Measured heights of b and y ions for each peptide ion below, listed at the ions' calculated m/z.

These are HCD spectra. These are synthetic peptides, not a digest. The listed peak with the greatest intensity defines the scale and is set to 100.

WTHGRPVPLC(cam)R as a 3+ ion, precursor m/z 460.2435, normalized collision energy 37
175.119 : 54 = y1, 273.147 : 12 = y4²⁺, 288.134 : 2 = b2,
319.662 : 2 = b5²⁺, 322.681 : 6 = y5²⁺, 335.150 : 14 = y2,
448.234 : 15 = y3, 477.769 : 65 = y8²⁺, 482.215 : 2 = b4,
545.286 : 85 = y4, 546.298 : 100 = y9²⁺, 596.822 : 76 = y10²⁺,
602.806 : 1 = b10²⁺, 644.355 : 4 = y5, 741.408 : 68 = y6

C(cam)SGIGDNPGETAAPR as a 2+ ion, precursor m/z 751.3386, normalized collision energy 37
175.119 : 7 = y1, 248.070 : 29 = b2, 272.172 : 22 = y2,
305.091 : 74 = b3, 343.209 : 12 = y3, 399.709 : 4 = y8²⁺,
414.246 : 10 = y4, 418.175 : 6 = b4, 515.294 : 24 = y5,
590.224 : 3 = b6, 644.336 : 6 = y6, 701.358 : 13 = y7,
798.410 : 100 = y8, 912.453 : 53 = y9, 1027.480 : 14 = y10,
1084.502 : 81 = y11, 1197.586 : 7 = y12, 1254.607 : 13 = y13,
1341.639 : 2 = y14

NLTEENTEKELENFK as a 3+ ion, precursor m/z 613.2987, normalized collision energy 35
147.113 : 41 = y1, 228.134 : 34 = b2, 294.181 : 46 = y2,
329.182 : 4 = b3, 408.224 : 37 = y3, 454.248 : 12 = y7²⁺,
537.267 : 25 = y4, 569.293 : 14 = y9²⁺, 626.314 : 31 = y10²⁺,
650.351 : 40 = y5, 690.836 : 39 = y11²⁺, 755.357 : 37 = y12²⁺,
779.393 : 50 = y6, 805.881 : 100 = y13²⁺, 862.423 : 6 = y14²⁺,
907.488 : 39 = y7, 1036.531 : 22 = y8, 1137.579 : 19 = y9,
1251.622 : 14 = y10, 1380.664 : 13 = y11

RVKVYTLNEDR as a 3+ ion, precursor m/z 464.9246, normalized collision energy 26
175.119 : 16 = y1, 242.174 : 6 = b4²⁺, 256.177 : 3 = b2,
267.119 : 2 = y4²⁺, 290.146 : 18 = y2, 323.661 : 5 = y5²⁺,
323.705 : 16 = b5²⁺, 374.185 : 4 = y6²⁺, 374.229 : 9 = b6²⁺,
384.272 : 13 = b3, 419.188 : 20 = y3, 430.771 : 13 = b7²⁺,
455.717 : 6 = y7²⁺, 483.340 : 18 = b4, 487.793 : 3 = b8²⁺,
533.231 : 100 = y4, 552.314 : 6 = b9²⁺, 609.828 : 13 = b10²⁺,
618.833 : 3 = y10²⁺, 646.315 : 54 = y5, 646.404 : 9 = b5,
747.363 : 37 = y6, 860.535 : 2 = b7, 910.427 : 9 = y7

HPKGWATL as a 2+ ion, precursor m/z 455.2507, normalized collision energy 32
132.102 : 57 = y1, 233.150 : 100 = y2, 235.119 : 53 = b2,
303.661 : 9 = b5²⁺, 339.180 : 23 = b6²⁺, 363.214 : 3 = b3,
389.703 : 29 = b7²⁺, 420.235 : 2 = b4, 606.315 : 21 = b5,
675.382 : 9 = y6, 677.352 : 50 = b6, 772.435 : 64 = y7,
778.399 : 21 = b7